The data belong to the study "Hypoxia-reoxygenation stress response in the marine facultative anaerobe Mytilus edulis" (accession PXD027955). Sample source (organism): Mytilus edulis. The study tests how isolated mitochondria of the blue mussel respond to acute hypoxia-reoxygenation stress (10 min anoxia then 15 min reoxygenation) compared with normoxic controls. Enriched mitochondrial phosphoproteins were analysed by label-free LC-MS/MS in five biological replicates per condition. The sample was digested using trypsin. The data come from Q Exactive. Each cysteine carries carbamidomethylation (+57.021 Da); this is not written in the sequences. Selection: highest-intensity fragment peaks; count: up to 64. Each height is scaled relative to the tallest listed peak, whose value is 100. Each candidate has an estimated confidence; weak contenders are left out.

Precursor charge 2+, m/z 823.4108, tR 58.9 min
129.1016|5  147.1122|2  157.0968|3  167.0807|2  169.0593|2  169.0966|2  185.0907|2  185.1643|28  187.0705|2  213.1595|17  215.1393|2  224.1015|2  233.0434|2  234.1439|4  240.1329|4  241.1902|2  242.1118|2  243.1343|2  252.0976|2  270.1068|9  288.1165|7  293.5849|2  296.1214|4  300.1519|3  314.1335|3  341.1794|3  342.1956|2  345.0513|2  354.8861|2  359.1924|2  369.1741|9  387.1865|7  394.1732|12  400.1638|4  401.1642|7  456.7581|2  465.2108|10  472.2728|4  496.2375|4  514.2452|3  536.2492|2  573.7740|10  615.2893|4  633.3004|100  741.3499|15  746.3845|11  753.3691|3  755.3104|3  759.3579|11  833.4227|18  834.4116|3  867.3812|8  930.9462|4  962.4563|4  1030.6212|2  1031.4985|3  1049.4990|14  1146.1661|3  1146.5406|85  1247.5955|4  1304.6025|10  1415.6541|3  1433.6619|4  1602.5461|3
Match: VIEGTPSESLPAACSK
Conf.: 99%
Alternative assignments: none
Chemical formula: C69H116N18O26S; Calculated monoisotopic mass: 1644.8029 Da; Backbone bonds with an ion: 14 of 15; Source protein: Transgelin (MEDL_50287, A0A8S3UAI8); Residues: 94-109; Precursor neutral mass: 1644.807 Da; Order not shown by the fragments: V1-I2
Peaks accounted for:
y1-H2O: 129.1016
y1: 147.1122
int. PS-CO: 157.0968
int. PS-H2O: 167.0807
int. EG-H2O: 169.0593
int. PA: 169.0966
int. PS: 185.0907
a2: 185.1643
int. EG: 187.0705
b2: 213.1595
int. IE-CO: 215.1393
y2: 234.1439
int. PAA: 240.1329
int. IE: 243.1343
int. EGT-H2O: 270.1068
int. EGT: 288.1165
int. PSE-H2O: 296.1214
int. IEG: 300.1519
int. PSE: 314.1335
b3: 342.1956
y3: 394.1732
int. PAAC: 400.1638
int. PSES: 401.1642
y4: 465.2108
int. PSESL: 514.2452
y5: 536.2492
y11 2+: 573.7740
y6-H2O: 615.2893
y6: 633.3004
y7: 746.3845
y8: 833.4227
y9: 962.4563
y10: 1049.4990
y11: 1146.5406
y12: 1247.5955
y13: 1304.6025
y14-H2O: 1415.6541
y14: 1433.6619